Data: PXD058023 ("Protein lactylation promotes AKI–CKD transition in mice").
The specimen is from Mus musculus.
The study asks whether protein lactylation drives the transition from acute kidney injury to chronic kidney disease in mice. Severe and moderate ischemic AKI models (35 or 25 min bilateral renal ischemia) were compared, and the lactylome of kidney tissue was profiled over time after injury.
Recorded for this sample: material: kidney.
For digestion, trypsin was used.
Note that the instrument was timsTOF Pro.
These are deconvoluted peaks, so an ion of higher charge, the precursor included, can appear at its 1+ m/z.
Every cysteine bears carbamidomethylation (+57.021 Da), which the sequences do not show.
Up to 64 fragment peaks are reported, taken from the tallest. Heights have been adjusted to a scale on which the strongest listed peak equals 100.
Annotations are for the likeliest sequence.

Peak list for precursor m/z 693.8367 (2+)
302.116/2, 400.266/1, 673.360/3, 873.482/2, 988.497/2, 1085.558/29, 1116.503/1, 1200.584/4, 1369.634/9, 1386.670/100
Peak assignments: b2 at 302.116; y3 at 400.266; y6 at 673.360; y7 at 873.482; y8 at 988.497; y9 at 1085.558; y10 at 1200.584; precursor at 1386.670
Assignment: WDPDK[Lactyl]TGDKPR (confidence 90%)
Mods: lactylation on K5
Molecular formula: C60H91N17O21
Monoisotopic mass: 1385.6575 Da
Intensity explained: 93%
Bond coverage: 6 of 10
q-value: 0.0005
Protein: Succinate dehydrogenase [ubiquinone] iron-sulfur subunit, mitochondrial (Sdhb, Q9CQA3)
Position in protein: 49-59
Taxon: Mus musculus